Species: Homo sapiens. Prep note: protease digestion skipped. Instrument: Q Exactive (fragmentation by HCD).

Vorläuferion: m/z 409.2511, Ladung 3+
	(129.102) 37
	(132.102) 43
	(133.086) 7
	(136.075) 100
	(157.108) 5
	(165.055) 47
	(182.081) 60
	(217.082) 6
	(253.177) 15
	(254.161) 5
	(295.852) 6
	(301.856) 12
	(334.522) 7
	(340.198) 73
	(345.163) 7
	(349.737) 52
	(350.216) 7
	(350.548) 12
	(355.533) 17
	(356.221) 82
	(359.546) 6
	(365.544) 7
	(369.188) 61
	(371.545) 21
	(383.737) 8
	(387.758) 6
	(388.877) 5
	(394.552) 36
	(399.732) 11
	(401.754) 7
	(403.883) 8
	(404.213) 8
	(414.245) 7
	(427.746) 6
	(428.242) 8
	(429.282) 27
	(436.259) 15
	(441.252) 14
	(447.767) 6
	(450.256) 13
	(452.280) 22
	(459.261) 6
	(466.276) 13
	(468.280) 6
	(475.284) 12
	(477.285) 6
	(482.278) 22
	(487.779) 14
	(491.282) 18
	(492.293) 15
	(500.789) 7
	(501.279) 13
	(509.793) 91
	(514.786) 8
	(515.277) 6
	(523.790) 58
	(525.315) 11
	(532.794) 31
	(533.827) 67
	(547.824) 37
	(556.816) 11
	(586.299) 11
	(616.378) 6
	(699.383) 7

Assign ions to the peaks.
132.10 y(1) +L, 616.38 y(5), 429.28 y(7)++ +LK, 254.16 b(2) +RP, 369.19 b(3) +D, 383.74 b(6)++ +LKR, 447.77 b(7)++ +Q, 491.28 b(8)++ +S, 547.82 b(9)++ +L

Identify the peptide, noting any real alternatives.
RPDLKRQSLL
Confidence: almost certain

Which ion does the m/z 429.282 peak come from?
For m/z 429.282, the assignment is y(7)++: the last 7 residues (LKRQSLL), charge 2+.